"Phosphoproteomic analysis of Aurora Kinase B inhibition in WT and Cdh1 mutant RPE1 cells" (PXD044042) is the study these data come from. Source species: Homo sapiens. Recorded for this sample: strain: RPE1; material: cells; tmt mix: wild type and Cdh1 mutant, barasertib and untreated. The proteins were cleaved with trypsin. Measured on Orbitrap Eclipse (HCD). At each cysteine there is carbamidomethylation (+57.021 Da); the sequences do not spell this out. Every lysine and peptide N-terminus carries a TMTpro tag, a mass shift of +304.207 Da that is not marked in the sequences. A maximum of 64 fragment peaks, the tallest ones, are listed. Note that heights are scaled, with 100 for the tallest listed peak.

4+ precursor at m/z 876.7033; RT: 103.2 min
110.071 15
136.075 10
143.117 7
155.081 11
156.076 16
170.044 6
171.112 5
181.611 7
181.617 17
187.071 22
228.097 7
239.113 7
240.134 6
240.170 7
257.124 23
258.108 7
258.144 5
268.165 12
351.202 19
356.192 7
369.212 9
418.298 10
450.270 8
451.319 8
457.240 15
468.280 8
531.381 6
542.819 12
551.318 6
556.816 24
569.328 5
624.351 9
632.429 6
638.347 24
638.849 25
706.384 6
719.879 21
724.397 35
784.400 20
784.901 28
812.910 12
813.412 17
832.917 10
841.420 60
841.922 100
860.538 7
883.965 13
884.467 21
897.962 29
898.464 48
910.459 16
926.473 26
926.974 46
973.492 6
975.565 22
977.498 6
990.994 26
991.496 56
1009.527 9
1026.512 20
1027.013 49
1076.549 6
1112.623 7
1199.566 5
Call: ILTVEDHYYEGGIGEAVSSAVVGEPGITVTH (confidence 0.99)
Modified residues: only the fixed ones
Molecular formula: C150[13C]7H244N36[15N]2O52
Explained intensity: 80%
Bonds covered: 22 of 30
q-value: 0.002
Species: Homo sapiens
Precursor neutral mass: 3502.784 Da
Peptide ends: one end was not made by the enzyme
Ion assignments:
156.08	y1
257.12	y2
356.19	y3
457.24	y4
724.40	y7
910.46	y9
1009.53	y10
418.30	b1
531.38	b2
632.43	b3
860.54	b5
975.57	b6
1112.62	b7
556.82	b7^2
638.35	b8^2
719.88	b9^2
784.40	b10^2
812.91	b11^2
841.42	b12^2
897.96	b13^2
926.47	b14^2
990.99	b15^2
1026.51	b16^2
239.11	y2-18
706.38	y7-18
143.12	internal GI-28
155.08	internal PG
171.11	internal GI
187.07	internal EG
240.13	internal AVS-18
258.11	internal GEA
258.14	internal AVS
268.17	internal PGI
369.21	internal PGIT
468.28	internal PGITV
569.33	internal PGITVT
110.07	imm. H
136.08	imm. Y
638.85	b8^2 iso1
784.90	b10^2 iso1
813.41	b11^2 iso1
841.92	b12^2 iso1
898.46	b13^2 iso1
926.97	b14^2 iso1
991.50	b15^2 iso1